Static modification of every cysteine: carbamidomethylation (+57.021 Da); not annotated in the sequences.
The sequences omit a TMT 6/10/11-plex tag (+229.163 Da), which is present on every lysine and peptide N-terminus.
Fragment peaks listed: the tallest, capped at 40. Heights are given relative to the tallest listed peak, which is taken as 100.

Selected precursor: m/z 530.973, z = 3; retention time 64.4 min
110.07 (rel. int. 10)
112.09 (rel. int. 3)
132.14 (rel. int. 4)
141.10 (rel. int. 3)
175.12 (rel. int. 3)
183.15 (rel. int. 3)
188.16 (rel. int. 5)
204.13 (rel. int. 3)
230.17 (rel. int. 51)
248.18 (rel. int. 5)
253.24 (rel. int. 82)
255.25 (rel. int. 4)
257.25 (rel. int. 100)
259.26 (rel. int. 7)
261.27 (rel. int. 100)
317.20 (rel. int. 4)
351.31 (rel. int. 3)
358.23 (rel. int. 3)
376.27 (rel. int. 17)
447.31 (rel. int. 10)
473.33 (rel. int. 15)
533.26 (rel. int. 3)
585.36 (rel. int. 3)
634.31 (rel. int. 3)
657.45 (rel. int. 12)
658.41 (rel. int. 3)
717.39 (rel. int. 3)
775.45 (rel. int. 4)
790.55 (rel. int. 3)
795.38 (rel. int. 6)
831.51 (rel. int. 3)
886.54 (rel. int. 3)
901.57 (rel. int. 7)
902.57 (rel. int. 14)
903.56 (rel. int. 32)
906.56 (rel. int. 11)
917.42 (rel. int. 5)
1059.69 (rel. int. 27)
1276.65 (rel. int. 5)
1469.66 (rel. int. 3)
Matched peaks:
376.27: y1 +K
447.31: y2 +A
657.45: y4 +PI
533.26: b3 +GDM
634.31: b4 +T
112.09: imm. R-NH3
230.17: tag ion
Assignment: GDMTSGRPIAK
Confidence in the match: 90%
Explained intensity: 17%
Bonds covered: 5 of 10
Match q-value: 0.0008
From protein: CD109 antigen (MGAL_10B063223, A0A8B6BTN2)
Residues: 731-741
Taxon: Mytilus galloprovincialis
Order not shown by the fragments: G1-M3, S5-R7, P8-I9

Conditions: Sample source (organism): Mytilus galloprovincialis. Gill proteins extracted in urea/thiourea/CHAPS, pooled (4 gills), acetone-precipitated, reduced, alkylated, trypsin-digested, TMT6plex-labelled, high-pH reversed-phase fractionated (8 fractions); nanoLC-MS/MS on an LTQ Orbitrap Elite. Experimental condition: run type: fraction series; material: gills; mixed conditions: control, solvent control (acetone) and TDCPP 10 µg/L at 7 and 28 days; extract: high pH reversed-phase peptide fraction; fraction: fraction 6. Proteolysis was carried out with trypsin. Instrument for these spectra: LTQ Orbitrap Elite.